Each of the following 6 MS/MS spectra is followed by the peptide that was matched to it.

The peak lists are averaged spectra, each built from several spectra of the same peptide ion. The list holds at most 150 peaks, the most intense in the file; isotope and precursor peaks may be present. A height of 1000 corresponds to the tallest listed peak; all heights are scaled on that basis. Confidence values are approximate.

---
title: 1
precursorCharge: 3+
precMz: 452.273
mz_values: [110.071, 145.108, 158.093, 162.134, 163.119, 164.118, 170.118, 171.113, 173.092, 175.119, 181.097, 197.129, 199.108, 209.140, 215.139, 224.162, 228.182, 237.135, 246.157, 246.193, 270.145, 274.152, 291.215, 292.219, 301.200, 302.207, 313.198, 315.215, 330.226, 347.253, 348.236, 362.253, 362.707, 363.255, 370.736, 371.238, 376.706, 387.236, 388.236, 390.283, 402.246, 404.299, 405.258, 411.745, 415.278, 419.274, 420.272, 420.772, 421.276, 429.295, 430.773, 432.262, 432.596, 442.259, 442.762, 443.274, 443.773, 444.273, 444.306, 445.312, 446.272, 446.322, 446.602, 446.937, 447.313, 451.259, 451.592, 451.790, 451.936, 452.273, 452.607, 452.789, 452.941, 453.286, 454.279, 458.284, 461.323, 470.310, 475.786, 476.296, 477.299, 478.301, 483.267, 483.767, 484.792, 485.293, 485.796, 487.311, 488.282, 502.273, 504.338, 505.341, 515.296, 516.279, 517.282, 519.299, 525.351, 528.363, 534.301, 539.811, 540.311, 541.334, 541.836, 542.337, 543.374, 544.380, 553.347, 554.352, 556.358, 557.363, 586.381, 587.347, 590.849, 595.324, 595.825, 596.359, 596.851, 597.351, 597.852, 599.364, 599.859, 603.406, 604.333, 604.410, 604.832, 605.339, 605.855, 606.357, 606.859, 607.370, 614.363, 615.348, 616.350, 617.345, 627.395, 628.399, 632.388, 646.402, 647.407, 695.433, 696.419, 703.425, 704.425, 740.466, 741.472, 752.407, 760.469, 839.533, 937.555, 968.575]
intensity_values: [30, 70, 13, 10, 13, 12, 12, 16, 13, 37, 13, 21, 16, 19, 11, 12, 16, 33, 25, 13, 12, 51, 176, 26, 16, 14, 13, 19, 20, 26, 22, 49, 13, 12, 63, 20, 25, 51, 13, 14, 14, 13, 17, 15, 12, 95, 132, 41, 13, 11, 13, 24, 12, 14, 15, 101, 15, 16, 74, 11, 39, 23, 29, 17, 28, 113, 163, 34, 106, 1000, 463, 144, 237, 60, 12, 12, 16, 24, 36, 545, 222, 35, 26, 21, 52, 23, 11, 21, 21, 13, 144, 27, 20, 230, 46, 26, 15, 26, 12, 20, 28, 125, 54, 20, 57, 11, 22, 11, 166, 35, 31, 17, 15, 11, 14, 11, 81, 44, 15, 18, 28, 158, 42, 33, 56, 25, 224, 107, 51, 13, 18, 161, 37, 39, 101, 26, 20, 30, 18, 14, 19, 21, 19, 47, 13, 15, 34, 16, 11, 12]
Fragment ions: 175.119 = y1 +R, 447.313 = y2 +K(+144.10), 224.162 = y2++, 504.338 = y3 +G, 603.406 = y4 +V, 740.466 = y5 +H, 370.736 = y5++, 839.533 = y6 +V, 420.272 = y6++, 968.575 = y7 +E, 484.792 = y7++, 541.334 = y8++ +I, 274.152 = b1 +(+144.10)-E, 387.236 = b2 +I, 516.279 = b3 +E, 615.348 = b4 +V, 752.407 = b5 +H, 376.706 = b5++, 590.849 = b8++ +VGK(+144.10), 158.093 = y1-NH3, 487.311 = y3-NH3, 586.381 = y4-NH3, 475.786 = y7-H2O++, 246.157 = a1, 488.282 = a3, 587.347 = a4, 446.272 = parent-H2O+++, 452.273 = parent+++, 209.140 = VH-CO internal, 237.135 = VH internal, 330.226 = GK(+144.10) internal, 429.295 = VGK(+144.10) internal, 110.071 = H immonium, 145.108 = tag ion, 371.238 = y5++ iso1, 388.236 = b2 iso1, 420.772 = y6++ iso1, 421.276 = y6++ iso2, 446.602 = parent-H2O+++ iso1, 446.937 = parent-H2O+++ iso2, 452.607 = parent+++ iso1, 452.941 = parent+++ iso2, 485.293 = y7++ iso1, 485.796 = y7++ iso2, 505.341 = y3 iso1, 517.282 = b3 iso1, 541.836 = y8++ iso1, 542.337 = y8++ iso2, 604.410 = y4 iso1, 616.350 = b4 iso1, 741.472 = y5 iso1
Sequence: (+144.10)-EIEVHVGK(+144.10)R
Posterior probability: 0.99
PTMs: an iTRAQ 4-plex tag on the N-terminus and an iTRAQ 4-plex tag on K8
Formula: C54[13C]6H103N17[15N]2O16
Backbone bonds with an ion: 8 of 8

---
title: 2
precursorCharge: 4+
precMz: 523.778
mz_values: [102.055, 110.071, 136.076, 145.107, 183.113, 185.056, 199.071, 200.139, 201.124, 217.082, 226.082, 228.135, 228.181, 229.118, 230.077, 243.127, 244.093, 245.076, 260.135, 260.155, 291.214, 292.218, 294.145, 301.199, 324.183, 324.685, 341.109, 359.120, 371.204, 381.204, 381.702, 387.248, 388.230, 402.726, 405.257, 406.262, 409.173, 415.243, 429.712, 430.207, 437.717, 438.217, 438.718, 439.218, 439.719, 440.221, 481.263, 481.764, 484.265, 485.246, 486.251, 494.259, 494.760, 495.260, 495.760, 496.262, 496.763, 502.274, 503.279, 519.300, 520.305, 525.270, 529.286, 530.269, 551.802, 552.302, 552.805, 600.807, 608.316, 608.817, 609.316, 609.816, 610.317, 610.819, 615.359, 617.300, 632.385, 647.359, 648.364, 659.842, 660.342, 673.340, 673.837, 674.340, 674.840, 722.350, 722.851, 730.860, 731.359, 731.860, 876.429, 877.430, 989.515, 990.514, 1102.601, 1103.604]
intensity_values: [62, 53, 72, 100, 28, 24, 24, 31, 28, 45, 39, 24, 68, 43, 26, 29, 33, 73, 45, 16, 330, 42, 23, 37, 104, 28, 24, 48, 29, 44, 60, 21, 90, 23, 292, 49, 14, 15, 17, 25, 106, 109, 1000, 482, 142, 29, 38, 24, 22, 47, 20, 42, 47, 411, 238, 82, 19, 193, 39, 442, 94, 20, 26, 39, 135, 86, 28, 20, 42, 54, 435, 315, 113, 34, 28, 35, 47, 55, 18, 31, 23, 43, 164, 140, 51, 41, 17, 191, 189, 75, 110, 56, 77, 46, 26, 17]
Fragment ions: 291.214 = y1 +K(+144.10), 405.257 = y2 +N, 519.300 = y3 +N, 260.155 = y3++, 632.385 = y4 +I, 260.135 = b1 +(+144.10)-D, 647.359 = b3 +K(+144.10)D, 324.183 = b3++, 381.204 = b4++ +N, 876.429 = b5 +D, 438.718 = b5++, 989.515 = b6 +I, 495.260 = b6++, 1102.601 = b7 +I, 551.802 = b7++, 609.316 = b8++ +D, 673.837 = b9++ +E, 730.860 = b10++ +N, 387.248 = y2-H2O, 388.230 = y2-NH3, 502.274 = y3-NH3, 615.359 = y4-NH3, 429.712 = b5-H2O++, 430.207 = b5-NH3++, 600.807 = b8-NH3++, 722.350 = b10-NH3++, 200.139 = NI-CO internal, 201.124 = DI-CO internal, 217.082 = DE-CO internal, 226.082 = EN-H2O internal, 228.135 = NI internal, 229.118 = DI internal, 230.077 = DN internal, 244.093 = EN internal, 245.076 = DE internal, 341.109 = DEN-H2O internal, 359.120 = DEN internal, 617.300 = K(+144.10)DND internal, 102.055 = E immonium, 145.107 = tag ion, 292.218 = y1 iso1, 324.685 = b3++ iso1, 406.262 = y2 iso1, 439.218 = b5++ iso1, 439.719 = b5++ iso2, 440.221 = b5++ iso3, 495.760 = b6++ iso1, 496.262 = b6++ iso2, 496.763 = b6++ iso3, 503.279 = y3-NH3 iso1, 520.305 = y3 iso1, 552.302 = b7++ iso1, 552.805 = b7++ iso2, 609.816 = b8++ iso1, 610.317 = b8++ iso2, 610.819 = b8++ iso3, 648.364 = b3 iso1, 674.340 = b9++ iso1, 674.840 = b9++ iso2, 722.851 = b10-NH3++ iso1, 731.359 = b10++ iso1, 731.860 = b10++ iso2, 877.430 = b5 iso1, 990.514 = b6 iso1, 1103.604 = b7 iso1
Sequence: (+144.10)-DK(+144.10)DNDIIDENINNK(+144.10)
Posterior probability: 0.99
PTMs: an iTRAQ 4-plex tag on the N-terminus, an iTRAQ 4-plex tag on K2 and an iTRAQ 4-plex tag on K14
Formula: C79[13C]9H146N23[15N]3O32
Backbone bonds with an ion: 12 of 13

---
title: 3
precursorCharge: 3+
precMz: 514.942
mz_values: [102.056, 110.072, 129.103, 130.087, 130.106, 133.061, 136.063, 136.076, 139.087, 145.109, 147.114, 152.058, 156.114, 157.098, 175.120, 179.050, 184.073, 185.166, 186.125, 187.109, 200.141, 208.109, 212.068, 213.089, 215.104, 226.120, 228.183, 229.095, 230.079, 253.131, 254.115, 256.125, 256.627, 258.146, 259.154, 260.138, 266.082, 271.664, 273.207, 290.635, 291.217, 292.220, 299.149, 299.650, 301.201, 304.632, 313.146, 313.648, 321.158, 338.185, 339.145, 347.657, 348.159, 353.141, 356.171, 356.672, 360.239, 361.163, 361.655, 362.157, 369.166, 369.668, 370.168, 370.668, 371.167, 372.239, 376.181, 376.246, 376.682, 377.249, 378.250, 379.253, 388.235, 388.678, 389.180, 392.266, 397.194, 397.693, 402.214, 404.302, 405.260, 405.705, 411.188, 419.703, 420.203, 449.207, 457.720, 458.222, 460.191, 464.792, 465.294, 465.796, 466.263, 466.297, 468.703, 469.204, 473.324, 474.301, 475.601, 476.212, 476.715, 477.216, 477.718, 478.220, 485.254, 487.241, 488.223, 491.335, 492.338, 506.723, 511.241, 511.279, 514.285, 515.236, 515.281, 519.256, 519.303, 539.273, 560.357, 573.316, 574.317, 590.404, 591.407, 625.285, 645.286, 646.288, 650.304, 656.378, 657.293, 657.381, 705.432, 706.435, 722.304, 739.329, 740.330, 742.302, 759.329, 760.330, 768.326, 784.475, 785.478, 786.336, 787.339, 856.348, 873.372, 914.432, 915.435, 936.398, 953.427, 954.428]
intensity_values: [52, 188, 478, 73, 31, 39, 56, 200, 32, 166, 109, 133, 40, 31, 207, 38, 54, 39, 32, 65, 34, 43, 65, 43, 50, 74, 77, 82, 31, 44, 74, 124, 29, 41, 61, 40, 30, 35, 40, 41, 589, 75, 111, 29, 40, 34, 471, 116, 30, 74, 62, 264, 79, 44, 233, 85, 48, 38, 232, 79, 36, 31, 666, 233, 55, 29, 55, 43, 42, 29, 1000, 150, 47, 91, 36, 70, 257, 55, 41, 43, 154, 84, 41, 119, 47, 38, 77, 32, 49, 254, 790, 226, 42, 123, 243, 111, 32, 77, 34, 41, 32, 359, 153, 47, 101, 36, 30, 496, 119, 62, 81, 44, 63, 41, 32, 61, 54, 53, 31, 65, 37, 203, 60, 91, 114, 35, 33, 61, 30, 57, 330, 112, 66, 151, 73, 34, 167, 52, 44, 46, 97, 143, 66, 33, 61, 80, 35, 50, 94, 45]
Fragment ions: 291.217 = y1 +K(+144.10), 378.250 = y2 +S, 491.335 = y3 +I, 590.404 = y4 +V, 705.432 = y5 +D, 260.138 = b1 +(+144.10)-D, 397.194 = b2 +H, 511.241 = b3 +N, 256.125 = b3++, 625.285 = b4 +N, 313.146 = b4++, 739.329 = b5 +N, 370.168 = b5++, 419.703 = b6++ +V, 953.427 = b7 +D, 477.216 = b7++, 273.207 = y1-H2O, 360.239 = y2-H2O, 473.324 = y3-H2O, 304.632 = b4-NH3++, 722.304 = b5-NH3, 361.163 = b5-H2O++, 361.655 = b5-NH3++, 411.188 = b6-NH3++, 936.398 = b7-NH3, 468.703 = b7-NH3++, 187.109 = VD-CO internal, 215.104 = VD internal, 229.095 = NN internal, 110.072 = H immonium, 145.109 = tag ion, 256.627 = b3++ iso1, 292.220 = y1 iso1, 313.648 = b4++ iso1, 362.157 = b5-NH3++ iso1, 370.668 = b5++ iso1, 371.167 = b5++ iso2, 379.253 = y2 iso1, 420.203 = b6++ iso1, 469.204 = b7-NH3++ iso1, 477.718 = b7++ iso1, 478.220 = b7++ iso2, 492.338 = y3 iso1, 591.407 = y4 iso1, 706.435 = y5 iso1, 740.330 = b5 iso1, 954.428 = b7 iso1
Sequence: (+144.10)-DHNNNVDVISK(+144.10)
Posterior probability: 0.99
PTMs: an iTRAQ 4-plex tag on the N-terminus and an iTRAQ 4-plex tag on K11
Formula: C59[13C]6H107N19[15N]2O22
Backbone bonds with an ion: 10 of 10

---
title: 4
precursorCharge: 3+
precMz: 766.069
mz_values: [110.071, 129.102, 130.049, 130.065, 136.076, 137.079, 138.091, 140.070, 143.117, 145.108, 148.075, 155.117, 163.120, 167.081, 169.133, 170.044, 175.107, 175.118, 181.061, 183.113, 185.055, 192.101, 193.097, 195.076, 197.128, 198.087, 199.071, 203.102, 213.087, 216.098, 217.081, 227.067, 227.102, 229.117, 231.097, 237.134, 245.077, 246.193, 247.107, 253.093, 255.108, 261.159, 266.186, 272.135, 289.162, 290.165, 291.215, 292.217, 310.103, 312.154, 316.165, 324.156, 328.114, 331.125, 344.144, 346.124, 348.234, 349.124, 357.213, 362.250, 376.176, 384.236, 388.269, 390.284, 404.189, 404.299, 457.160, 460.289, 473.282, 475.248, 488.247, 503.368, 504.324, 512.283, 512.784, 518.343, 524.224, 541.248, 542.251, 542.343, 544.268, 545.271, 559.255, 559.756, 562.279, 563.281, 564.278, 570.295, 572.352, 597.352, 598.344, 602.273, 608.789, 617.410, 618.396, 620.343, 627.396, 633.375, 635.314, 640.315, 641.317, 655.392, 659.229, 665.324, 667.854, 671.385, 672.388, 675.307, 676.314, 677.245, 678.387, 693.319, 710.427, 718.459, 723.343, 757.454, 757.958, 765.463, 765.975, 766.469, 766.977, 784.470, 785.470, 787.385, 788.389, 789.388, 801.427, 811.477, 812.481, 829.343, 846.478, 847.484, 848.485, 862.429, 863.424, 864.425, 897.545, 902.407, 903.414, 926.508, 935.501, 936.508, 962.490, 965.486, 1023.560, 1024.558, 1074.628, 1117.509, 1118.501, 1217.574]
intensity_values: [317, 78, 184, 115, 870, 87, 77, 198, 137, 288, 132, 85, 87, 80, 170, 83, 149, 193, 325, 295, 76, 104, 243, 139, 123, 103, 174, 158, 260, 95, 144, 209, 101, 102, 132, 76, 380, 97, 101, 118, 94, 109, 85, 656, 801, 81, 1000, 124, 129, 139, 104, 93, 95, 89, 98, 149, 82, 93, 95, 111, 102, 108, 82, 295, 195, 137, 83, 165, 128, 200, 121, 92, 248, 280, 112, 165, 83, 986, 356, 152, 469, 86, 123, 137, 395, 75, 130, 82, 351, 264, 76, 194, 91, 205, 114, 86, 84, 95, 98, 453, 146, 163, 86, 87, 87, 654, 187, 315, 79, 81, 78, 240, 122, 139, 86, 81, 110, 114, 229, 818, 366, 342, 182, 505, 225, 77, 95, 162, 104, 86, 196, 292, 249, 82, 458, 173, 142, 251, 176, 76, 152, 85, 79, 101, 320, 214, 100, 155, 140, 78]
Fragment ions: 175.118 = y1 +R, 460.289 = y4 +ATL, 597.352 = y5 +H, 710.427 = y6 +L, 811.477 = y7 +T, 926.508 = y8 +D, 1023.560 = y9 +P, 512.283 = y9++, 667.854 = y12++ +PVD, 376.176 = b2 +(+144.10)-AC(+57.02), 475.248 = b3 +V, 562.279 = b4 +S, 693.319 = b5 +M, 863.424 = b7 +LG, 962.490 = b8 +V, 544.268 = b4-H2O, 675.307 = b5-H2O, 665.324 = a5, 110.071 = H immonium, 145.108 = tag ion, 512.784 = y9++ iso1, 545.271 = b4-H2O iso1, 563.281 = b4 iso1, 676.314 = b5-H2O iso1, 812.481 = y7 iso1, 864.425 = b7 iso1, 1024.558 = y9 iso1
Sequence: (+144.10)-AC(+57.02)VSMLGVPVDPDTLHATLR
Posterior probability: 0.99
PTMs: an iTRAQ 4-plex tag on the N-terminus and carbamidomethylation on C2
Formula: C96[13C]3H166N27[15N]O30S2
Backbone bonds with an ion: 13 of 19

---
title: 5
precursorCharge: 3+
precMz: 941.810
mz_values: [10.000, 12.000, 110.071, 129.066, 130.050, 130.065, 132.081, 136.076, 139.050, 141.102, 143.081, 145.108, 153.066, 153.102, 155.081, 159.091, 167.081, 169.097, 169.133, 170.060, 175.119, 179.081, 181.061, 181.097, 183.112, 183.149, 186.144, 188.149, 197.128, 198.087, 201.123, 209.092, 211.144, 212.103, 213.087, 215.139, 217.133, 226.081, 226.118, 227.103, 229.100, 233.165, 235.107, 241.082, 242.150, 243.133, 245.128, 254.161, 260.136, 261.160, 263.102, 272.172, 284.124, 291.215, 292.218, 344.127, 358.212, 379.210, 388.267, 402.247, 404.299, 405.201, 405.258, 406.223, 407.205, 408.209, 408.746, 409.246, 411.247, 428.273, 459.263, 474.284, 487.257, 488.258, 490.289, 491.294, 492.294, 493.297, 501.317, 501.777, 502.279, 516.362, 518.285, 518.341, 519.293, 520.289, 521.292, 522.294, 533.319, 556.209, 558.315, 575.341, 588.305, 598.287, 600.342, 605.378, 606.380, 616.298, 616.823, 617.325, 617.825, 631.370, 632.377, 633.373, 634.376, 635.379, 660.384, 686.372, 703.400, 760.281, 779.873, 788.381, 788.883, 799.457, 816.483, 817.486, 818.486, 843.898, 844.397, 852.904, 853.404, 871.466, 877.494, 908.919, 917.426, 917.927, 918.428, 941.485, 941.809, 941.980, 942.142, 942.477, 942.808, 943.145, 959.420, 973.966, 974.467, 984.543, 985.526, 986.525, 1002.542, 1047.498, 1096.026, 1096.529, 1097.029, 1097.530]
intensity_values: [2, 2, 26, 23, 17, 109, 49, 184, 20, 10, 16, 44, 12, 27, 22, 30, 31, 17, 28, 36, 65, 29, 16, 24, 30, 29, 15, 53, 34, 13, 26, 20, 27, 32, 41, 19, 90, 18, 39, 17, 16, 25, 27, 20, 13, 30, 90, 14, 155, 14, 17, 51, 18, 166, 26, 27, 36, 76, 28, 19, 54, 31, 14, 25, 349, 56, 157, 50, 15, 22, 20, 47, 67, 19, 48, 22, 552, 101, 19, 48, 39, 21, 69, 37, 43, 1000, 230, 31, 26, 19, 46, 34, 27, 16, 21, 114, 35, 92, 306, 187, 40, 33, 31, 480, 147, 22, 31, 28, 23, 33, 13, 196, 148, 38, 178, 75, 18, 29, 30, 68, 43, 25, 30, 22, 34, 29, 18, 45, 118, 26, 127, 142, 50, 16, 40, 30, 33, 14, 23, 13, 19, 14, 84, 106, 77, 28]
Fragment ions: 175.119 = y1 +R, 272.172 = y2 +P, 428.273 = y3 +R, 575.341 = y4 +F, 703.400 = y5 +Q, 816.483 = y6 +L, 408.746 = y6++, 1002.542 = y8 +AD, 501.777 = y8++, 616.823 = y10++ +TE, 788.381 = y13++ +PMD, 852.904 = y14++ +E, 917.426 = y15++ +E, 973.966 = y16++ +L, 1047.498 = y17++ +F, 1096.026 = y18++ +P, 260.136 = b1 +(+144.10)-D, 407.205 = b2 +F, 520.289 = b3 +L, 633.373 = b4 +L, 877.494 = b6 +PF, 254.161 = y2-H2O, 411.247 = y3-NH3, 558.315 = y4-NH3, 686.372 = y5-NH3, 799.457 = y6-NH3, 984.543 = y8-H2O, 985.526 = y8-NH3, 779.873 = y13-NH3++, 843.898 = y14-H2O++, 908.919 = y15-NH3++, 379.210 = a2, 492.294 = a3, 605.378 = a4, 941.809 = parent+++, 183.149 = LP-CO internal, 209.092 = EP-H2O internal, 211.144 = LP internal, 215.139 = LE-CO internal, 217.133 = PF-CO internal, 227.103 = EP internal, 229.100 = PM internal, 233.165 = FL-CO internal, 242.150 = LQ internal, 243.133 = LE internal, 245.128 = PF internal, 261.160 = FL internal, 344.127 = PMD internal, 358.212 = LPF internal, 487.257 = PFLE internal, 616.298 = PFLEE internal, 145.108 = tag ion, 408.209 = b2 iso1, 409.246 = y6++ iso1, 488.258 = PFLE internal iso1, 493.297 = a3 iso1, 502.279 = y8++ iso1, 521.292 = b3 iso1, 522.294 = b3 iso2, 606.380 = a4 iso1, 617.325 = y10++ iso1, 617.825 = y10++ iso2, 634.376 = b4 iso1, 635.379 = b4 iso2, 788.883 = y13++ iso1, 817.486 = y6 iso1, 818.486 = y6 iso2, 844.397 = y14-H2O++ iso1, 853.404 = y14++ iso1, 917.927 = y15++ iso1, 918.428 = y15++ iso2, 942.142 = parent+++ iso1, 942.477 = parent+++ iso2, 942.808 = parent+++ iso3, 974.467 = y16++ iso1, 986.525 = y8-NH3 iso1, 1096.529 = y18++ iso1, 1097.029 = y18++ iso2, 1097.530 = y18++ iso3
Sequence: (+144.10)-DFLLPFLEEPMDTEADLQFRPR
Posterior probability: 0.99
PTMs: an iTRAQ 4-plex tag on the N-terminus
Formula: C126[13C]3H195N30[15N]O38S
Backbone bonds with an ion: 17 of 21

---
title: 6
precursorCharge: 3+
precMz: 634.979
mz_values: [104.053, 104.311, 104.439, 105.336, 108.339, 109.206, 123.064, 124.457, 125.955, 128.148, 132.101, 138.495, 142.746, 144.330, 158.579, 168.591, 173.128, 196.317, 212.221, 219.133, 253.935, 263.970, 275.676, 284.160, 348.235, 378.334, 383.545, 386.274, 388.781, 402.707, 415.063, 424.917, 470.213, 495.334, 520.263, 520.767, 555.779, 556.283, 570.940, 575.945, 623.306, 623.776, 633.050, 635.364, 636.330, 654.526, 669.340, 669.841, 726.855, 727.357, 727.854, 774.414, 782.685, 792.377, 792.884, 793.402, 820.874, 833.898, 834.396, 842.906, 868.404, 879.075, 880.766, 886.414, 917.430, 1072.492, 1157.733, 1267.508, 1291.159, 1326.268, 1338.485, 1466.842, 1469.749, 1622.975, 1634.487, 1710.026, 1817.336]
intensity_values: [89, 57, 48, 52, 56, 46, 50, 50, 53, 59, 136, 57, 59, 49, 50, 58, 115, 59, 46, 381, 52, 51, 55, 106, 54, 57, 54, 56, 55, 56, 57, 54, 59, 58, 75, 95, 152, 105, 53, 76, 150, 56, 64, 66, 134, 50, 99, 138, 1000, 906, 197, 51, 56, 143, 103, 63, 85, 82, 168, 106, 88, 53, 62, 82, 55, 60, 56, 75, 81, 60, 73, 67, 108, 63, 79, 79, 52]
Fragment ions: 132.101 = y1 +I, 219.133 = y2 +S, 520.263 = b8++, 555.779 = b9++ +A, 669.340 = b11++ +LN, 726.855 = b12++ +D, 792.377 = b13++ +M, 842.906 = b14++ +T, 886.414 = b15++ +S, 833.898 = b14-H2O++, 834.396 = b14-NH3++, 104.053 = M immonium, 520.767 = b8++ iso1, 556.283 = b9++ iso1, 669.841 = b11++ iso1, 727.357 = b12++ iso1, 727.854 = b12++ iso2, 792.884 = b13++ iso1
Sequence: (+144.10)-AISEELDHALNDMTSI
Posterior probability: 0.90
PTMs: an iTRAQ 4-plex tag on the N-terminus
Formula: C77[13C]3H131N20[15N]O30S
Backbone bonds with an ion: 7 of 15

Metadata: The material is from Plasmodium falciparum. Spectra were acquired by HCD fragmentation.